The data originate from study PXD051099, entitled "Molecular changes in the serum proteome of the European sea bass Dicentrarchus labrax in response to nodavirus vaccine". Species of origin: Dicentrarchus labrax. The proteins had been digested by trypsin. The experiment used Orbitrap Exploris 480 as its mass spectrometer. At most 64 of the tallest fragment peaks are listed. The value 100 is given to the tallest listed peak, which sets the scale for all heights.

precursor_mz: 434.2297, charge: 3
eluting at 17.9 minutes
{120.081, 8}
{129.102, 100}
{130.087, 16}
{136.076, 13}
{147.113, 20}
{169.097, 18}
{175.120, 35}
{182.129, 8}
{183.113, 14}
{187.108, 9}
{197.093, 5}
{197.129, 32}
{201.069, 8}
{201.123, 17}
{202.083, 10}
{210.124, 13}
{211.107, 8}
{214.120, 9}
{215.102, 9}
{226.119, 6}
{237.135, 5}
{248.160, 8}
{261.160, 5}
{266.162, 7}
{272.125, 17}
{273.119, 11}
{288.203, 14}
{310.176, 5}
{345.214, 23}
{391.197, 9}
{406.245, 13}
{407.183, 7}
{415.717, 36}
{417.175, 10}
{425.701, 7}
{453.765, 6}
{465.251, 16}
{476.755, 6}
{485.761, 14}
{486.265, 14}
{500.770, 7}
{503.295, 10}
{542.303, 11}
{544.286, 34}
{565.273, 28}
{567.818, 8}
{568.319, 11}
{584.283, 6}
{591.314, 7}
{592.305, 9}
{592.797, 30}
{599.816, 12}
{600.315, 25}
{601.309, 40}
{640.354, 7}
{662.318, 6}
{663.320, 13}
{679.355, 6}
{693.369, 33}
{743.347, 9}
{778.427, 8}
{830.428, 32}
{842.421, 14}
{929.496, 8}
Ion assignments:
- y10^2, 601.309
- y6^2, 415.717
- y1, 175.120
- y9^2, 544.286
- y5, 693.369
- y6, 830.428
- y10-NH3^2, 592.797
- y4, 565.273
- y7^2, 465.251
- internal NSA, 273.119
- b2, 214.120
- y10-H2O^2, 592.305
- y7, 929.496
- imm. F, 120.081
- y8^2, 500.770
- b2-NH3, 197.093
Candidates, best first:
#1 VNSAVHKFNER: very high, 99%
PTMs: none
Elemental formula: C56H89N19O17
Cleavages seen: 8 of 10
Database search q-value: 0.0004
From protein: Cystatin kininogen-type domain-containing protein (kng1, A0A8P4KQN8)
Organism: Dicentrarchus labrax
Precursor neutral mass: 1299.667 Da
Order not shown by the fragments: F8-E10